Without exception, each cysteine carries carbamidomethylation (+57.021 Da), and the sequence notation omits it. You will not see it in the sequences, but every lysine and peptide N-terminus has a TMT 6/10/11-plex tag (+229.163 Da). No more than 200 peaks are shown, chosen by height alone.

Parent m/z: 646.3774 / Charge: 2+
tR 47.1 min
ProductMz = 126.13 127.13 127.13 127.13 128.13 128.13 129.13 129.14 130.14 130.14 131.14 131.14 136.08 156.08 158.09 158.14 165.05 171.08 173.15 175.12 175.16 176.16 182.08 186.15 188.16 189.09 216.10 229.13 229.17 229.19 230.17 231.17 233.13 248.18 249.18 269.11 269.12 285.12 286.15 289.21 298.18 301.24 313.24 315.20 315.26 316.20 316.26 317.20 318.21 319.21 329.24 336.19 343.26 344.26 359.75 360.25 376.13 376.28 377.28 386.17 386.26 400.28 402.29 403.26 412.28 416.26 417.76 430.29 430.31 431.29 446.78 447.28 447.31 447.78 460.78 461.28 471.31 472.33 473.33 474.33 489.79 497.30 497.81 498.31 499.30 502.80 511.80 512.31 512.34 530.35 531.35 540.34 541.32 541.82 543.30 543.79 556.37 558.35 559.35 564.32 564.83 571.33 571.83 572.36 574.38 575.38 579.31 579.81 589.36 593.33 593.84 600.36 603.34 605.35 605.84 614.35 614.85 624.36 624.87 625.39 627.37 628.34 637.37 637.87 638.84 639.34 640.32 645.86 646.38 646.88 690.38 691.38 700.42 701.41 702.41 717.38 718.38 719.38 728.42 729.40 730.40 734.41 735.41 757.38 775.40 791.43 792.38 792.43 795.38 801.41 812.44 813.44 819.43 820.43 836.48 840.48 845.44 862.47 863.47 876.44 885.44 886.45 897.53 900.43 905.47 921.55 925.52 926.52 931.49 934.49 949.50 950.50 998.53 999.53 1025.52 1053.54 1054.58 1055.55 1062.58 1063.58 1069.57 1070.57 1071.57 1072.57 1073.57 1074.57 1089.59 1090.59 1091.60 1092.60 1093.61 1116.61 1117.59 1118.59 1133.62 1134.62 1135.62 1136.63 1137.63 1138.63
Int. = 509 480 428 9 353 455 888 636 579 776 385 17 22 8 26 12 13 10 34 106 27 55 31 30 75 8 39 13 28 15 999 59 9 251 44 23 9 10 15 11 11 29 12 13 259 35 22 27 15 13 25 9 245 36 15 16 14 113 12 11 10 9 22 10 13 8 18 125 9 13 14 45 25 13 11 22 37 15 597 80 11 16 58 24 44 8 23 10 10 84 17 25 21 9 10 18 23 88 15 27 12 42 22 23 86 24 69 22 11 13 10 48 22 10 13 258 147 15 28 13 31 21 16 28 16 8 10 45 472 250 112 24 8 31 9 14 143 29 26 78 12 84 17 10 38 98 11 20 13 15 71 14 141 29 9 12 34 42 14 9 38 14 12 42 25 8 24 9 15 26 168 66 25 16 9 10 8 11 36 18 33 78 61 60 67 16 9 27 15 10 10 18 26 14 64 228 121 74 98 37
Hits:
1. ISQCTPK (0.99)
Modifications: only the fixed ones | Chemical formula: C50[13C]8H100N12[15N]2O16S | Monoisotopic mass: 1290.7372 Da | Matched intensity: 70% | Backbone bonds with an ion: 6 of 6 | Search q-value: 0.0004 | From protein: Malate dehydrogenase, mitochondrial (Mdh2, P08249) | Species: Mus musculus | Termini: one end was not made by the enzyme | Order not fixed by the main ion series: none
Fragment annotation: 230.17: tag ion, 129.13: reporter ion, 130.14: reporter ion, 129.14: reporter ion, 473.33: y(2), 130.14: reporter ion, 126.13: reporter ion, 127.13: reporter ion, 646.38: p^2, 128.13: reporter ion, 127.13: reporter ion, 131.14: reporter ion, 128.13: reporter ion, 315.26: a(1), 646.88: p^2+i, 343.26: b(1), 949.50: y(6), 718.38: b(4), 819.43: b(5), 430.29: b(2), 376.28: y(1), 690.38: a(4), 791.43: a(5), 558.35: b(3), 574.38: y(3), 530.35: a(3), 734.41: y(4), 474.33: y(2)+i, 950.50: y(6)+i, 231.17: tag ion+i, 862.47: y(5), 344.26: b(1)+i, 845.44: y(5)-NH3, 719.38: b(4)+i, 820.43: b(5)+i, 637.87: p-NH3^2, 540.34: b(3)-H2O, 575.38: y(3)+i, 691.38: a(4)+i, 556.37: y(3)-H2O, 316.26: a(1)+i, 402.29: a(2), 541.32: b(3)-NH3, 792.43: a(5)+i, 131.14: reporter ion, 735.41: y(4)+i, 531.35: a(3)+i, 637.37: p-H2O^2, 801.41: b(5)-H2O, 559.35: b(3)+i, 931.49: y(6)-H2O, 376.13: int(SQC), 863.47: y(5)+i, 717.38: y(4)-NH3, 431.29: b(2)+i, 412.28: b(2)-H2O, 377.28: y(1)+i, 127.13: reporter ion

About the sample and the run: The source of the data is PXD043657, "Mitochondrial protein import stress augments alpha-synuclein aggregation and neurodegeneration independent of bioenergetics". Species of origin: Mus musculus. Enzymatic digestion was performed using trypsin. Instrument used: Orbitrap Fusion Lumos.